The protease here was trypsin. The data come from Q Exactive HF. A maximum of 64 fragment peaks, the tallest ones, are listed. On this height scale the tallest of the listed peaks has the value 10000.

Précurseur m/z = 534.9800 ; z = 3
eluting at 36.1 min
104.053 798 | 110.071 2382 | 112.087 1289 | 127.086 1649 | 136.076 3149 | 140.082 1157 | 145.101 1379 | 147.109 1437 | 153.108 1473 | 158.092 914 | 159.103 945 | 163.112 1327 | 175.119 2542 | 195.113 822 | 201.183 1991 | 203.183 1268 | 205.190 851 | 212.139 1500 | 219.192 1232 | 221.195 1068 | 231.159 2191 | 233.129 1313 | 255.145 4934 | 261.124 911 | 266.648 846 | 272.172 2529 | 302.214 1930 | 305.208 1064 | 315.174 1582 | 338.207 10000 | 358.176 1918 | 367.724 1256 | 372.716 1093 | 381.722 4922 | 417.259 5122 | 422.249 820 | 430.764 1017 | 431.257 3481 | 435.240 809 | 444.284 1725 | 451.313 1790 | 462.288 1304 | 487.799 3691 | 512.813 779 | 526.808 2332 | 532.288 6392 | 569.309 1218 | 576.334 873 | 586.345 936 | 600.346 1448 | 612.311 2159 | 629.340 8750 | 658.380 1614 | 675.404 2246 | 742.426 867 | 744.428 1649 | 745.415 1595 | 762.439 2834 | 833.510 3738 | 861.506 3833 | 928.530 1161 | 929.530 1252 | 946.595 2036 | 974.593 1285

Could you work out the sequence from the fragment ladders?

Precursor record: m/z 534.9800 | charge 3+ | neutral mass 1601.918 Da.

From the C-terminus, the y series, with water plus one proton (19.018) as its origin:
y1 175.119: +156.101 = R
y2 272.172: +97.053 = P
y3 435.240: +163.068 = Y
y4 532.288: +97.048 = P
y5 629.340: +97.052 = P
y6 742.426: +113.086 = L/I
y8 928.530: +186.104 = a gap (could be S + V, in either order)
Step from the last y ion to MH+: 674.40 = an unread stretch

The b ladder begins at 1.007 (a proton) and is read from the N-terminus:
b 675.404: +674.397 = an unread stretch
b 762.439: +87.035 = S
b 861.506: +99.067 = V
b 974.593: +113.087 = L/I

Reading, N- to C-terminus: [gap 674.397]SVLPPYPR (unresolved stretches are given as masses). Leu and Ile weigh the same, so both are written L.

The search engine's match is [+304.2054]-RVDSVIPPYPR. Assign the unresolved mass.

The gap of 674.397 is [+304.2054]-RVD, calculated 674.402.
The peptide's calculated mass is 1601.920 Da.

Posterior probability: 0.99
Interpreted peaks:
338.207: b3^2+
629.340: y5
532.288: y4
255.145: y2-NH3
381.722: b4^2+
861.506: b5
833.510: a5
487.799: b6^2+
431.257: b5^2+
136.076: Imm-Y
762.439: b4
175.119: y1
272.172: y2
675.404: b3
231.159: b1^2+
612.311: y5-NH3
946.595: a6
358.176: PPY internal
744.428: b4-H2O
658.380: b3-NH3
745.415: b4-NH3
315.174: y5^2+
233.129: PY-CO internal
112.087: Imm-R-NH3
974.593: b6
929.530: y8 13C
928.530: y8
372.716: b4-H2O^2+
158.092: y1-NH3
261.124: PY internal
576.334: b8-NH3^2+
742.426: y6
266.648: y4^2+
195.113: PP internal
422.249: b5-H2O^2+
435.240: y3